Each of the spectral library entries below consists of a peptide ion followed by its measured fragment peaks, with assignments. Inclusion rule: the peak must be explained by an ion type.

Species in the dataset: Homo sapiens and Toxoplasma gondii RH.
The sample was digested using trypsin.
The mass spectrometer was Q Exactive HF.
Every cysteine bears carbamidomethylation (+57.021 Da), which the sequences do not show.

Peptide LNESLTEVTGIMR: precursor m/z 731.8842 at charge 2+
1349.680 11 y(12)+
1235.635 55 y(11)+
1217.632 14 y(11)-H2O+
1106.594 87 y(10)+
1019.556 48 y(9)+
906.473 100 y(8)+
805.427 33 y(7)+
676.382 23 y(6)+
577.315 16 y(5)+
476.266 5 y(4)+
228.135 5 b(2)+
Estimated probability: 99%